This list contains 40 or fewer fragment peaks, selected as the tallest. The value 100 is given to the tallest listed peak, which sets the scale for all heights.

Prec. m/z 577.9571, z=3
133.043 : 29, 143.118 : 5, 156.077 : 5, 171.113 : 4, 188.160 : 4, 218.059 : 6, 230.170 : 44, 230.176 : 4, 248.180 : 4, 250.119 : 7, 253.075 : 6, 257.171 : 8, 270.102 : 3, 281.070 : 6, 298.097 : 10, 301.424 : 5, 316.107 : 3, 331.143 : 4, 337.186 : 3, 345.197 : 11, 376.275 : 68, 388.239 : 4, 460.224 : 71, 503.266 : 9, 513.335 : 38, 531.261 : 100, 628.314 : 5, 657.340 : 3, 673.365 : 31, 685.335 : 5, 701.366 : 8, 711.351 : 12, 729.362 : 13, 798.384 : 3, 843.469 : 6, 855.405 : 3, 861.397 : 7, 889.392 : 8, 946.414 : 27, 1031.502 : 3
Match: [+229.1629]-DDAPTC[+57.0215]GIC[+57.0215]HK[+229.1629]
How sure: 0.99
Mods: a TMT 6/10/11-plex tag on the N-terminus, carbamidomethylation on C6, carbamidomethylation on C9 and a TMT 6/10/11-plex tag on K11 | Calculated monoisotopic mass: 1730.8486 Da | Precursor mass error: +0.5 ppm | Explained intensity: 90% | Bonds covered: 10 of 10 | Precursor neutral mass: 1730.849 Da | Stretches of unproven order: none
Peak assignments:
- 376.28: y1
- 513.34: y2
- 257.17: y2++
- 673.37: y3
- 337.19: y3++
- 843.47: y5
- 345.20: b1
- 460.22: b2
- 531.26: b3
- 628.31: b4
- 729.36: b5
- 889.39: b6
- 946.41: b7
- 685.34: y10-H2O++
- 711.35: b5-H2O
- 503.27: a3
- 701.37: a5
- 861.40: a6
- 143.12: internal GI-CO
- 171.11: internal GI
- 218.06: internal C[+57.0215]G
- 270.10: internal C[+57.0215]H-CO
- 298.10: internal C[+57.0215]H
- 331.14: internal C[+57.0215]GI
- 133.04: imm. C(cam)
- 230.17: whole tag

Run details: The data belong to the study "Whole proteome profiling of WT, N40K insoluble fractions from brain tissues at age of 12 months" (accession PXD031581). Source species: Mus musculus. Recorded for this sample: run type: fraction series; material: hippocampus; time: 12 months of age; extract: RIPA-insoluble fraction (8 M urea, 2% SDS); tmt mix: wild type and N40K transgenic; fraction: 28. Proteolytic enzyme: trypsin. The instrument in this experiment was Q Exactive HF; ions were fragmented by HCD.